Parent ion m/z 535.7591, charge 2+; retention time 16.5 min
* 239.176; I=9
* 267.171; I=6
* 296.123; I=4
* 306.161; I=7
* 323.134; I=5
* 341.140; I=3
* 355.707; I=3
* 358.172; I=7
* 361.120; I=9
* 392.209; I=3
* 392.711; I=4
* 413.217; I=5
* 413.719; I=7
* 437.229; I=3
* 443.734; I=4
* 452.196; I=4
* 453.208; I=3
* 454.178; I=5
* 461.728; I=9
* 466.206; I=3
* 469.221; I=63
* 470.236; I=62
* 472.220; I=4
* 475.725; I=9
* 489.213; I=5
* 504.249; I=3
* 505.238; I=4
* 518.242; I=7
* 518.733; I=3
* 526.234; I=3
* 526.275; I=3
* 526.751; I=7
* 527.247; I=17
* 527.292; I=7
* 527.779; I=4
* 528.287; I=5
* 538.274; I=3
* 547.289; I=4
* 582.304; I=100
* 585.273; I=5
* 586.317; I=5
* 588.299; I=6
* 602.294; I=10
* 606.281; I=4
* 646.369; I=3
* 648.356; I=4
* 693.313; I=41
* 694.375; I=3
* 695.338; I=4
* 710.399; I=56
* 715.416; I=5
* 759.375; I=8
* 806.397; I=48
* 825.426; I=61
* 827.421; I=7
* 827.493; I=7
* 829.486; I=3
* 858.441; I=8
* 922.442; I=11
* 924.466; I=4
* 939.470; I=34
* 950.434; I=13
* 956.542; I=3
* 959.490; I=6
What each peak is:
- 306.161: y2 +MR
- 469.221: y3 +Y
- 582.304: y4 +I
- 710.399: y5 +K
- 355.707: y5²⁺
- 825.426: y6 +D
- 413.217: y6²⁺
- 939.470: y7 +N
- 470.236: y7²⁺
- 361.120: b3 +MND
- 489.213: b4 +K
- 602.294: b5 +I
- 452.196: y3-NH3
- 922.442: y7-NH3
- 461.728: y7-NH3²⁺
- 585.273: b5-NH3
- 526.751: precursor-H2O²⁺
- 527.247: precursor-NH3²⁺
- 358.172: internal-NDK
Call: MNDKIYMR
ID confidence: high
Molecular formula: C45H75N13O13S2; Monoisotopic mass: 1069.5049 Da; Explained intensity: 61%; Cleavages seen: 6 of 7; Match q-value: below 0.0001; Protein match: Large ribosomal subunit protein uL13 (rplM, A0A1G5AM25)

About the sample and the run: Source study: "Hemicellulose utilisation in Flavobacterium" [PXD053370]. Organism: Flavobacterium sp. F52. Experimental condition: material: whole cells; medium: minimal A medium with glucose. Enzymatic digestion was performed using trypsin. Instrument: Orbitrap Fusion.